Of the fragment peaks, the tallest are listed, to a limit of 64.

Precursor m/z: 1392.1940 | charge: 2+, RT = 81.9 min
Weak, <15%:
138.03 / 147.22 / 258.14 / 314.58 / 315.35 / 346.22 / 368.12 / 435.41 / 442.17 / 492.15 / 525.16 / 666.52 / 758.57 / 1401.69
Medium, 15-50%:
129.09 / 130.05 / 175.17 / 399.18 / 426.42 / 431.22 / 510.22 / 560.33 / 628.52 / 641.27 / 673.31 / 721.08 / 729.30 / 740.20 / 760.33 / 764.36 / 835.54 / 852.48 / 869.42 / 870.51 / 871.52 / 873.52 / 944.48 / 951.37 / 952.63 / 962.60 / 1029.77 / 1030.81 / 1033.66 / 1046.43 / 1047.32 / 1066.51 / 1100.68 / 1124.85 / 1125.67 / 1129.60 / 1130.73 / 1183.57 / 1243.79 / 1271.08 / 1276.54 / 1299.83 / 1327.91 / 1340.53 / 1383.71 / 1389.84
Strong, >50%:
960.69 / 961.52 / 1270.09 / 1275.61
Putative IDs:
  QSVTENSGTTIIYNPYAALSIEQQR - fairly high
Formula: C120H191N33O43 | Monoisotopic mass: 2782.3774 Da | Bonds covered: 11 of 24 | Protein match: Probable ATP-dependent RNA helicase DHX35 (Dhx35, A2ACQ1) | Protein positions: 27-51 | Species: Mus musculus | Order not shown by the fragments: S2-V3, T4-Y13, P15-A17
Peak annotations:
175.17 y1
431.22 y3
560.33 y4
673.31 y5
760.33 y6
873.52 y7
944.48 y8
1275.61 y11
1389.84 y12
1327.91 y24 2+
315.35 b3
399.18 b4-NH3
641.27 b6-H2O
729.30 b7-NH3
1100.68 b11-H2O
1276.54 y11 isotope

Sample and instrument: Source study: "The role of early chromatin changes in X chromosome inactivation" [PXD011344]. The sample is from Mus musculus. Protease: trypsin. Spectra were acquired by HCD fragmentation; the instrument was Orbitrap Fusion. Low-resolution MS/MS; allow 0.5 m/z on fragment masses.